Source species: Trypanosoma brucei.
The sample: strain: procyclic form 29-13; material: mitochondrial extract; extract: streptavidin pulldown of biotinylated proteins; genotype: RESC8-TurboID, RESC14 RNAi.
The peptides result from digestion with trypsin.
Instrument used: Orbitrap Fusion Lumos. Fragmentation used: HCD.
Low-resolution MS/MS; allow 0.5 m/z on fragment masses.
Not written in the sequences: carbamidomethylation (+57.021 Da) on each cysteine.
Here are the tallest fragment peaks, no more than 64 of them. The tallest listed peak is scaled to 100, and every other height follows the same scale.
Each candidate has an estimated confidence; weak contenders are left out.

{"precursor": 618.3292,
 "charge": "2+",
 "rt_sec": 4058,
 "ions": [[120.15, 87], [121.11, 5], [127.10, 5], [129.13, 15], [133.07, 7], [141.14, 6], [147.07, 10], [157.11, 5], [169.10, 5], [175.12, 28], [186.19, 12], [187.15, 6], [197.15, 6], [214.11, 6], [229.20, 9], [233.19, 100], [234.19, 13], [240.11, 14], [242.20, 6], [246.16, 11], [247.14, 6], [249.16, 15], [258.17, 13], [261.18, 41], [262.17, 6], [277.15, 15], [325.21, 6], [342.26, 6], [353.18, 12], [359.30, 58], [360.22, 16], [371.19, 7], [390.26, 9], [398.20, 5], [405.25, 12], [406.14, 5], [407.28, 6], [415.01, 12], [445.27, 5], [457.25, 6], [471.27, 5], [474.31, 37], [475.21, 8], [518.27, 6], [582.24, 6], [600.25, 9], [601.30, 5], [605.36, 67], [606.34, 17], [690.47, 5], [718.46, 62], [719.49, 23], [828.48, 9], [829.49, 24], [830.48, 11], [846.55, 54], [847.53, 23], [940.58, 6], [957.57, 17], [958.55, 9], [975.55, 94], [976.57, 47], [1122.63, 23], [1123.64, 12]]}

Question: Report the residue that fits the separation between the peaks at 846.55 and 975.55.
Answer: Difference 129.00, in line with glutamate (E) (residue mass 129.04).

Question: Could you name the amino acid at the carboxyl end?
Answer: Arginine (R)

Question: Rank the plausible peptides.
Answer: LFEQLMDLAR, almost certain, 99%

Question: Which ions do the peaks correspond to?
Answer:
120.15  imm F
157.11  y1-H2O+
175.12  y1+
229.20  y2-NH3+
233.19  a2+
246.16  y2+
261.18  b2+
342.26  y3-NH3+
359.30  y3+
360.22  y3+ 13C
390.26  b3+
415.01  y7-H2O++
457.25  y4-NH3+
474.31  y4+
475.21  y4+ 13C
518.27  b4+
605.36  y5+
606.34  y5+ 13C
718.46  y6+
719.49  y6+ 13C
828.48  y7-H2O+
829.49  y7-NH3+
830.48  y7-NH3+ 13C
846.55  y7+
847.53  y7+ 13C
957.57  y8-H2O+
975.55  y8+
976.57  y8+ 13C
1122.63  y9+
1123.64  y9+ 13C

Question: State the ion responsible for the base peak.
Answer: Peak at m/z 233.19, assigned a2+: the first 2 residues (LF), charge 1+, minus CO.

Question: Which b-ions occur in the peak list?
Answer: b2, b3 and b4.